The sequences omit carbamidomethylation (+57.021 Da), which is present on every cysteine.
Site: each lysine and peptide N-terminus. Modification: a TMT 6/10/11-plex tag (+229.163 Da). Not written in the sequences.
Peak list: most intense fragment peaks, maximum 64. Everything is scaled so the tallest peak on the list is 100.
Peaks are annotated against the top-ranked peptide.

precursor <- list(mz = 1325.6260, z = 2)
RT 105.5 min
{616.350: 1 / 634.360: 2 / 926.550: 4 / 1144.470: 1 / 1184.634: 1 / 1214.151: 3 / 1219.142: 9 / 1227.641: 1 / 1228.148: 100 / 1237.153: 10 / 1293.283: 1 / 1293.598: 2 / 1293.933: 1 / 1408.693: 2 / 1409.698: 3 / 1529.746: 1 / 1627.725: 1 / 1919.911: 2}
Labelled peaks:
616.35	y3-18
634.36	y3
926.55	b6
1184.63	b8
Top candidate: LNILQDEES[Phospho]RS[Phospho]NIDEEK (0.60)

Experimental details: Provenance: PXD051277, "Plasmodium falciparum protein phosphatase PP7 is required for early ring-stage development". Taxonomy: Plasmodium falciparum 3D7. Sample details: strain: 3D7 DiCre PP7-HA:loxP; material: schizonts (saponin-lysed parasite pellet); medium: RPMI 1640 with Albumax II in human erythrocytes; extract: SMOAC phosphopeptide enrichment, basic reversed-phase fractionation; tmt channels: vehicle (DMSO) vs rapamycin-induced PP7 disruption, 5 each; fraction: fraction 4. The peptides result from digestion with trypsin. These are CID spectra acquired on Orbitrap Eclipse.